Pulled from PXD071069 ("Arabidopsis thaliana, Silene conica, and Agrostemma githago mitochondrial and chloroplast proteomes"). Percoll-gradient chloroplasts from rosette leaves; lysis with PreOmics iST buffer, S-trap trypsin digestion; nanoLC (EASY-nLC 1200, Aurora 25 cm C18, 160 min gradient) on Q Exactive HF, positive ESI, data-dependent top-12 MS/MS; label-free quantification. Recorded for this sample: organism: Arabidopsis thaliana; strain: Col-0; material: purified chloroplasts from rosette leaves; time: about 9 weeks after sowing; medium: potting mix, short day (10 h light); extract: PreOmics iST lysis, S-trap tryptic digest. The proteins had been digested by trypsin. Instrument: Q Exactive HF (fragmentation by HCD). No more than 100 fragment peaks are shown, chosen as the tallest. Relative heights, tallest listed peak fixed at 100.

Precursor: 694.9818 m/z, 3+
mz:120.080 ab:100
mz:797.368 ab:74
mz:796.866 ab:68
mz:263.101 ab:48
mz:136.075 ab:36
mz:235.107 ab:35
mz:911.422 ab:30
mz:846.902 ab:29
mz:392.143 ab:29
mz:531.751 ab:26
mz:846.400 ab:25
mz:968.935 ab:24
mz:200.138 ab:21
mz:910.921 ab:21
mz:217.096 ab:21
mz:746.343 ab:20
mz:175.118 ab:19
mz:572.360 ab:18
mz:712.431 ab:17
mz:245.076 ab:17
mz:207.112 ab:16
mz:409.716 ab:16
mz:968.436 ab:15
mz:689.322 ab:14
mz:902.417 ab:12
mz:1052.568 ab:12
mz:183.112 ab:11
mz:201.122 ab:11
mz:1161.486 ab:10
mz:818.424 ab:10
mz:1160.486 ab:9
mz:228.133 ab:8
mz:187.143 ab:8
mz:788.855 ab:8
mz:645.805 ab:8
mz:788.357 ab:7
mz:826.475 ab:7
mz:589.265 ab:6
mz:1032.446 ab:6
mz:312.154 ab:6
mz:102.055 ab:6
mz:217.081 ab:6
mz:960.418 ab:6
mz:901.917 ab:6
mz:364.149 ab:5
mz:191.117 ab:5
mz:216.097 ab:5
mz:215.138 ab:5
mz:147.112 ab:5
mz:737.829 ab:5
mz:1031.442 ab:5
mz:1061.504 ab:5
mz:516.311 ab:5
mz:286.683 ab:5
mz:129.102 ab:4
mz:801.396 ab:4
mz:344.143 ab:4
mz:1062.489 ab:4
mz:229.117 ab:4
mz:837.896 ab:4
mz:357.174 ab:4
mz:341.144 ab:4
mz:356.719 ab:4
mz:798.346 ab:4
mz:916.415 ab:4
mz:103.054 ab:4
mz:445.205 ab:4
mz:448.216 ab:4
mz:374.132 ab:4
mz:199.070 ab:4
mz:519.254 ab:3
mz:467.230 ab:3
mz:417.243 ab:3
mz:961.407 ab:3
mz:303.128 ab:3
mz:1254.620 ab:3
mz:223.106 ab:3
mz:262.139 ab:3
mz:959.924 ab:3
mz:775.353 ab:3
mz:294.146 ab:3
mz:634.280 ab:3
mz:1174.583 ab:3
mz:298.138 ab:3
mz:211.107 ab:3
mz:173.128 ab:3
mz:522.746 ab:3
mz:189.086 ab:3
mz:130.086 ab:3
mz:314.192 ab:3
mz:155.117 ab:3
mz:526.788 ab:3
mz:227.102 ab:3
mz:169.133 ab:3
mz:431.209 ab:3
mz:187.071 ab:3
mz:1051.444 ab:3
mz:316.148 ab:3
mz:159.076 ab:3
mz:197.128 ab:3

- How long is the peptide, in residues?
  It contains 17 residues.

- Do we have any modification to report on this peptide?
  Negative.

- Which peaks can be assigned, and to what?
  y1 +R (175.12) | y4 +QIR (572.36) | y4^2 (286.68) | y6 +MD (818.42) | y6^2 (409.72) | y7^2 +D (467.23) | y8 +E (1062.49) | y8^2 (531.75) | y9^2 +D (589.27) | y10^2 +L (645.81) | y11^2 +S (689.32) | y12^2 +N (746.34) | y13^2 +T (796.87) | y14^2 +V (846.40) | y15^2 +E (910.92) | y16^2 +D (968.44) | b2 +FD (263.10) | b3 +E (392.14) | y2-17 (314.19) | y6-17 (801.40) | y8-18^2 (522.75) | y9-17 (1160.49) | y12-17^2 (737.83) | y13-17^2 (788.36) | y15-18^2 (901.92) | y16-17^2 (959.92) | b3-18 (374.13) | a2 (235.11) | a3 (364.15) | internal-VT-28 (173.13) | internal-VT-18 (183.11) | internal-VT (201.12) | internal-EV-18 (211.11) | internal-TN (216.10) | internal-DE-28 (217.08) | internal-EV (229.12) | internal-DE (245.08) | internal-SLD-18 (298.14) | internal-TNS (303.13) | internal-SLD (316.15) | internal-DEV (344.14) | Imm-E (102.06) | Imm-F (120.08) | y13-17^2 M+1 (788.86) | y13^2 M+1 (797.37) | y14^2 M+1 (846.90) | y15-18^2 M+1 (902.42) | y15^2 M+1 (911.42) | y16-17^2 M+1 (960.42) | y16^2 M+1 (968.94) | y9-17 M+1 (1161.49)

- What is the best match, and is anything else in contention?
  FDEVTNSLDEDMDQIRR (almost certain, 99%)
Probable second peptide in the scan: NLEAYYDAWDK, charge 2, m/z 694.31; its peaks: y1 (147.11) | b2 (228.13) | y2 (262.14) | b3 (357.17) | y3 (448.22) | y4 (519.25) | y5 (634.28) | y8 (1031.44)